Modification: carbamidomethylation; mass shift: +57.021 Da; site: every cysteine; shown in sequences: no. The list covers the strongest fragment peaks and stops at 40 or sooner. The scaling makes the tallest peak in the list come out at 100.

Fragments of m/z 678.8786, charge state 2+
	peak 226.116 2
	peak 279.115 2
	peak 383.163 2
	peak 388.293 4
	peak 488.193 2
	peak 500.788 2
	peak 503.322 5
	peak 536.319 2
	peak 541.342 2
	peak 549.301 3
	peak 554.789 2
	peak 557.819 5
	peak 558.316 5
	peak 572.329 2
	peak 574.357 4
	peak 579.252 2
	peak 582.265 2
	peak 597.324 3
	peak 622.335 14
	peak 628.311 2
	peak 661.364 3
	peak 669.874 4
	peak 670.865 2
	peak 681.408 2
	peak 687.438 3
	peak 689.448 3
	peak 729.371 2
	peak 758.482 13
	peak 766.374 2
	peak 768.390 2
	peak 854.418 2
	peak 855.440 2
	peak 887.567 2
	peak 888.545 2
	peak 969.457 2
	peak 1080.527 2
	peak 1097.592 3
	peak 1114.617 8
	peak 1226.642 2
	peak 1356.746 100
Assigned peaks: 388.29 is y3 | 503.32 is y4 | 574.36 is y5 | 687.44 is y6 | 758.48 is y7 | 500.79 is y9²⁺ | 1114.62 is y10 | 557.82 is y10²⁺ | 622.34 is y11²⁺ | 969.46 is b9 | 1097.59 is y10-NH3 | 549.30 is y10-NH3²⁺ | 1226.64 is y11-NH3 | 766.37 is b7-NH3 | 1080.53 is b10-NH3 | 669.87 is precursor-H2O²⁺ | 1356.75 is precursor | 558.32 is y10²⁺ 13C
Best match: IENNQALADKLK
Match confidence: 99%
Cleavages seen: 8 of 11
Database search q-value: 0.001
From protein: Dipeptidyl-peptidase-4 (SAMN05444388_101522, A0A1M5GQZ5)
Residues: 454-465
Observed mass: 1355.743 Da
Peptide ends: one end was not made by the enzyme
Stretches of unproven order: N4-Q5, K10-K12

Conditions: Material from Flavobacterium johnsoniae was analysed. Protein cleavage by trypsin. What were the spectra measured on? timsTOF Pro.